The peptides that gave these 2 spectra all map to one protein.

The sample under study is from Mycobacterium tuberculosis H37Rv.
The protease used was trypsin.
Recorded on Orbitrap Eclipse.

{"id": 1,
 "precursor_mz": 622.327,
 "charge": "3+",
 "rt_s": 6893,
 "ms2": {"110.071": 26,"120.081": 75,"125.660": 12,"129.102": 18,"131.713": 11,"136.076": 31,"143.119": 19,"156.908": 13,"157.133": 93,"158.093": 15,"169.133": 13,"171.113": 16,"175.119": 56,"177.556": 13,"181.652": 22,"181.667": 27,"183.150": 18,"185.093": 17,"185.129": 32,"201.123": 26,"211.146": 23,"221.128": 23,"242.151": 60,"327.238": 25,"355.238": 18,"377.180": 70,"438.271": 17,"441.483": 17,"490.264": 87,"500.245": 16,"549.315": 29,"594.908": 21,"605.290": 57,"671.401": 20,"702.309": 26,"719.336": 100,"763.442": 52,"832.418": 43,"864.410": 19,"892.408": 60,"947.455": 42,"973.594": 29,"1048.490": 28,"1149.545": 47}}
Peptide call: ALGLLTFTTDLNDLSDR (99%)
Ions assigned: y(1) +R (175.119); y(3) +SD (377.180); y(4) +L (490.264); y(5) +D (605.290); y(6) +N (719.336); y(7) +L (832.418); y(8) +D (947.455); y(9) +T (1048.490); y(10) +T (1149.545); b(2) +AL (185.129); b(3) +G (242.151); b(4) +L (355.238); y(1)-NH3 (158.093); y(6)-NH3 (702.309); a(2) (157.133); a(4) (327.238); internal LG-CO (143.119); internal LG (171.113); internal LS (201.123); imm(F) (120.081)

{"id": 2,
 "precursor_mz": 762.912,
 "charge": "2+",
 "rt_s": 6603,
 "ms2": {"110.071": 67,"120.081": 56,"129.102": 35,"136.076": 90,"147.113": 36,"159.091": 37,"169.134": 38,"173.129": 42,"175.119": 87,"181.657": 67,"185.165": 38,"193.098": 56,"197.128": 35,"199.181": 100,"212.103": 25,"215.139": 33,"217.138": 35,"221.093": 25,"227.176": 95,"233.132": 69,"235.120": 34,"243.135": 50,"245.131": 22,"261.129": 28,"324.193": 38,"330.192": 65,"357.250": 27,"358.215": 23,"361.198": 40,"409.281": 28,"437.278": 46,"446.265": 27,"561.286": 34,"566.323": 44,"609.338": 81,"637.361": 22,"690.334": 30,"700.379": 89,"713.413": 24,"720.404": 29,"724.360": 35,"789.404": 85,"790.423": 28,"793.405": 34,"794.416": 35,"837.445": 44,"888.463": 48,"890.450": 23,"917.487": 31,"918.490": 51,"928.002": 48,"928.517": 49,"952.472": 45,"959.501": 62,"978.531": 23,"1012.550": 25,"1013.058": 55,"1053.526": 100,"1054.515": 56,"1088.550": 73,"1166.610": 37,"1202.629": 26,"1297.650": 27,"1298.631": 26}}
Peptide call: [-17.0265]-QLVIEAVVEDEAVK (99%)
Ions assigned: y(1) +K (147.113); y(4) +EAV (446.265); y(5) +D (561.286); y(6) +E (690.334); y(7) +V (789.404); y(8) +V (888.463); y(9) +A (959.501); y(10) +E (1088.550); b(3) +[-17.0265]-QLV (324.193); b(4) +I (437.278); b(5) +E (566.323); b(6) +A (637.361); y(1)-H2O (129.102); a(2) (197.128); a(4) (409.281)
Another precursor seems to contribute: LLMLTDIDGLYTR [z=2] - y(1) (175.119); b(2) (227.176); b(3) (358.215); y(5) (609.338); y(7) (837.445); y(8) (952.472); y(9) (1053.526); y(10) (1166.610); y(11) (1297.650)

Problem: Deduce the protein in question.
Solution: 3-hydroxybutyryl-CoA dehydrogenase (fadB2, P9WNP7).

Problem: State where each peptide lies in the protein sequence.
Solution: ALGLLTFTTDLNDLSDR (69-85), QLVIEAVVEDEAVK (86-99).

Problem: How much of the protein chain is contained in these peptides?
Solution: 11% of the protein: 31 of 286 residues.